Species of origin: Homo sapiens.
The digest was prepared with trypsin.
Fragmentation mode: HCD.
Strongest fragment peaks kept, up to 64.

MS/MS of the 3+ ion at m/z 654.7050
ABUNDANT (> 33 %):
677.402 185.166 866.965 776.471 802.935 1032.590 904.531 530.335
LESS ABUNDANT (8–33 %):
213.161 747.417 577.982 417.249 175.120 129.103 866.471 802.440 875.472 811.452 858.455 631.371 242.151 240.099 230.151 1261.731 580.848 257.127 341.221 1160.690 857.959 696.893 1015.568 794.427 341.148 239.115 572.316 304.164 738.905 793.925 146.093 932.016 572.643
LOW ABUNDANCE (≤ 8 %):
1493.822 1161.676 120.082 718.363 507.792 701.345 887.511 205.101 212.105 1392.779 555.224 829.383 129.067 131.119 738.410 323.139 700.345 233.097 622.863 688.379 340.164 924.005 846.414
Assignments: 120.082 Imm-F, 175.120 y1, 185.166 a2, 205.101 int TM-28, 213.161 b2, 230.151 int TK, 233.097 int TM, 242.151 int LQ, 257.127 int QQ, 304.164 y2, 341.221 b3, 417.249 y3, 507.792 y8-18^2, 530.335 y4, 580.848 y9^2, 622.863 y10-17^2, 631.371 y10^2, 677.402 y5, 688.379 y11-17^2, 696.893 y11^2, 738.410 y12-18^2, 738.905 y12-17^2, 747.417 y12^2, 776.471 y6, 802.440 y13-18^2, 802.935 y13-17^2, 811.452 y13^2, 866.471 y14-18^2, 866.965 y14-17^2, 875.472 y14^2, 887.511 y7-17, 904.531 y7, 932.016 y15^2, 1015.568 y8-17, 1032.590 y8, 1160.690 y9, 1261.731 y10, 1392.779 y11, 1493.822 y12
Suggested sequence: VLQQTMTKQQVFLLER (high)
Modifications: none; Theoretical neutral mass: 1961.0768 Da; Error: +8.3 ppm; Matched intensity: 78%; Cleavages seen: 15 of 15; Protein match: Mitochondrial genome maintenance exonuclease 1 (MGME1, Q9BQP7); Organism: Homo sapiens; Order not fixed by the main ion series: none